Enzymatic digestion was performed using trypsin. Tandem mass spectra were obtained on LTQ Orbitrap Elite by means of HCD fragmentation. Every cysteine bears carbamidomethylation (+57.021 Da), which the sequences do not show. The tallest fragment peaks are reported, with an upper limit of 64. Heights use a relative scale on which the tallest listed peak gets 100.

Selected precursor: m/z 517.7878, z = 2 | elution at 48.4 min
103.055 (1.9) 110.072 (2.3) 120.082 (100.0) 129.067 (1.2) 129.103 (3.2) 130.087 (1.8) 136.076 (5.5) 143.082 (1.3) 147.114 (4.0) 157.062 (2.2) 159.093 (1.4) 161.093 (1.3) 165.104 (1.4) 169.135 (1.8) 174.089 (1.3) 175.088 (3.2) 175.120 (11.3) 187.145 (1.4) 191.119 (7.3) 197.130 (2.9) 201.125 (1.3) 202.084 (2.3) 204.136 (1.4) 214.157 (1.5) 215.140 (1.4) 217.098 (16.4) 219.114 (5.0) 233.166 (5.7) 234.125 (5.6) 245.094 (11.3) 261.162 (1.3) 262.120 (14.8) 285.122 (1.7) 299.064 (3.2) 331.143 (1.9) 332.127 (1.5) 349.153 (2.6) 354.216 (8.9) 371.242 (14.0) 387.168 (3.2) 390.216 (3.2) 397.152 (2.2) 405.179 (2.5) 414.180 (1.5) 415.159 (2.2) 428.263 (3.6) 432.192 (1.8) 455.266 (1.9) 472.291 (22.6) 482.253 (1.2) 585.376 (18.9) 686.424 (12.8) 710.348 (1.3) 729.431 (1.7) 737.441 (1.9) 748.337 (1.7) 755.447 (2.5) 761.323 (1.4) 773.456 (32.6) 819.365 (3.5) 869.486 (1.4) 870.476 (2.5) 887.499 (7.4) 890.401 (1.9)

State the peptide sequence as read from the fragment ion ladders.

Precursor m/z 517.7878, charge 2+, neutral mass 1033.561 Da.

y series, reading in from the C-terminus, initial value water plus a proton (19.018):
y1 175.120: +156.102 = R
y3 371.242: +196.122 = a gap, perhaps P + V
y4 472.291: +101.049 = T
y5 585.376: +113.085 = L/I
y6 686.424: +101.048 = T
y7 773.456: +87.032 = S
y8 887.499: +114.043 = N
Last y ion to whole peptide (MH+): 147.07 = F

b fragments, read from the N-terminus, starting with one proton (1.007):
b2 262.120: +261.113 = a gap, perhaps F + N
b3 349.153: +87.033 = S

Sequence with mass gaps: FNSTLT<196.122>R. Leu and Ile weigh the same, so both are written L.

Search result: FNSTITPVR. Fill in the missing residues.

- PV: calculated 196.121, observed 196.122
Whole peptide: calculated 1033.556 Da, measured 1033.561.

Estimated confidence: very strong, 99%
What each peak is: 120.082 immonium F; 773.456 y7; 472.291 y4; 585.376 y5; 262.120 b2; 371.242 y3; 686.424 y6; 175.120 y1; 245.094 b2-17; 354.216 y3-17; 887.499 y8; 234.125 a2; 197.130 int(PV); 349.153 b3; 755.447 y7-18; 870.476 y8-17; 202.084 int(NS); 455.266 y4-17; 331.143 b3-18; 432.192 b4-18; 169.135 int(PV-28); 332.127 b3-17; 187.145 int(TI-28); 215.140 int(TI); 869.486 y8-18; 174.089 int(NS-28)